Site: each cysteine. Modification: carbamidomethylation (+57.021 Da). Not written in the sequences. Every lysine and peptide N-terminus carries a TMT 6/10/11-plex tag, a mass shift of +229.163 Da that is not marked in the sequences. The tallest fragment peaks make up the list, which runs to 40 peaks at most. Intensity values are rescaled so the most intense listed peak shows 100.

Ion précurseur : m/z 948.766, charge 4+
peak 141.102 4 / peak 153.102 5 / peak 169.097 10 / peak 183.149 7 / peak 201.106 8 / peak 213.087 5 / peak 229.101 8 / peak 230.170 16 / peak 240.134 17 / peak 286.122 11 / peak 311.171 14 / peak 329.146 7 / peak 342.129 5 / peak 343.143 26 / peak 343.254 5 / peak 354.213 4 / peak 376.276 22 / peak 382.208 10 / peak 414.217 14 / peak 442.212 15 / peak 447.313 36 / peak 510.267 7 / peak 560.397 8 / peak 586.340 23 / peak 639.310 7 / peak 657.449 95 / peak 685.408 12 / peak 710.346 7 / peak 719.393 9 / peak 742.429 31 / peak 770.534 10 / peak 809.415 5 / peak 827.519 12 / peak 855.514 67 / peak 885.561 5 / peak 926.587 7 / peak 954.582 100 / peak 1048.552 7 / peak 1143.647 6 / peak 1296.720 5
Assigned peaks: y1+ +K 376.276 | y2+ +A 447.313 | y3+ +I 560.397 | y4+ +P 657.449 | y5+ +I 770.534 | y6+ +D 885.561 | y8+ +EE 1143.647 | b1+ +I 343.254 | b3+ +QD 586.340 | b4+ +V 685.408 | b5+ +G 742.429 | b6+ +L 855.514 | b7+ +V 954.582 | b11+ 1296.720 | a6+ 827.519 | a7+ 926.587 | internal PA-CO 141.102 | internal PA 169.097 | internal PM-CO 201.106 | internal PM 229.101 | internal PAA 240.134 | internal PMG 286.122 | internal PAAA 311.171 | internal AQE 329.146 | internal PMGG 343.143 | internal PAAAA 382.208 | internal PMGGV 442.212 | internal PAAAAQ 510.267 | tag ion 230.170
Call: IQDVGLVPMGGVMSGAVPAAAAQEAVEEDIPIAK (0.90)
Mods: only the fixed ones
Elemental formula: C161[13C]8H281N39[15N]2O52S2
Calculated mass: 3791.0255 Da
Bond coverage: 14 of 33
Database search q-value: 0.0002
From protein: Large ribosomal subunit protein bL12m (MRPL12, P52815)
Species: Homo sapiens
Observed mass: 3791.035 Da

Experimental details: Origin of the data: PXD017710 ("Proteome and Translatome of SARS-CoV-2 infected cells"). This one is from Homo sapiens. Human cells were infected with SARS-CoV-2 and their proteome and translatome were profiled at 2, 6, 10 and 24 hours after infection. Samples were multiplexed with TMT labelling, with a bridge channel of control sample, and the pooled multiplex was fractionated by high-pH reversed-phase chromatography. The sample: run type: fraction series; material: cells; fraction: 4. Protein cleavage by trypsin. Instrument: Q Exactive HF; fragmentation: HCD.